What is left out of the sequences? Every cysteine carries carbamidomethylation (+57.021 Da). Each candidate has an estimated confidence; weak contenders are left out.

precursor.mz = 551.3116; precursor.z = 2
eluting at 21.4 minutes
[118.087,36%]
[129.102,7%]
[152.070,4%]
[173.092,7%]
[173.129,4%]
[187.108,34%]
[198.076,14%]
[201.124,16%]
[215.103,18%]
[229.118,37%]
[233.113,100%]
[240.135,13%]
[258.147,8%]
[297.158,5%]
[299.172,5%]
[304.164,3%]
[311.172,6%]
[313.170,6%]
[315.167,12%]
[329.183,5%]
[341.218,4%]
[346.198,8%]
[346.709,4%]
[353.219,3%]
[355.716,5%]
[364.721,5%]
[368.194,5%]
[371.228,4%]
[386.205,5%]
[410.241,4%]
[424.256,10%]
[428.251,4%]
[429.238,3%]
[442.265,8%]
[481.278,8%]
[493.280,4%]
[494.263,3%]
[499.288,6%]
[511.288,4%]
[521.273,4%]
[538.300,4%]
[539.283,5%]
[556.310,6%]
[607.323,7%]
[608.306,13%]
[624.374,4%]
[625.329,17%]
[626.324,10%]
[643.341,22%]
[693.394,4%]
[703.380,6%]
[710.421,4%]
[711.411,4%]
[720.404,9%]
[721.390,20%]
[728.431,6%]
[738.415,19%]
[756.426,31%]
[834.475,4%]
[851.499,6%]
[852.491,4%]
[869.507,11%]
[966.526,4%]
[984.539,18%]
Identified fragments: y1 +V = 118.087; y2 +D = 233.113; y3 +I = 346.198; b2 +EK = 258.147; b3 +A = 329.183; b4 +L = 442.265; b5 +N = 556.310; b6 +S = 643.341; b7 +I = 756.426; b8 +I = 869.507; b9 +D = 984.539; y2-H2O = 215.103; b2-H2O = 240.135; b3-H2O = 311.172; b4-H2O = 424.256; b5-H2O = 538.300; b5-NH3 = 539.283; b6-H2O = 625.329; b6-H2O^2+ = 313.170; b7-H2O = 738.415; b8-H2O = 851.499; b8-NH3 = 852.491; b9-H2O = 966.526; a7 = 728.431; int(SI-CO) = 173.129; int(SI) = 201.124; int(ID) = 229.118; int(LNS-H2O) = 297.158; int(ALN) = 299.172; int(LNS) = 315.167; int(ALNS) = 386.205; int(LNSI) = 428.251; int(SIID) = 429.238
Candidates:
- EKALNSIIDV [near certain]
Elemental formula: C48H84N12O17; Monoisotopic mass: 1100.6077 Da; Bonds covered: 8 of 9; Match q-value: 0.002; Organism: Homo sapiens; Observed mass: 1100.609 Da; Termini: one end was not made by the enzyme; Order not fixed by the main ion series: E1-K2

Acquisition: Organism(s): Homo sapiens. Experimental condition: material: sperm; extract: acid-extracted protamines, gel bands of protamine 1 and 2. Cleavage enzyme: chymotrypsin. What were the spectra measured on? Orbitrap Fusion Lumos.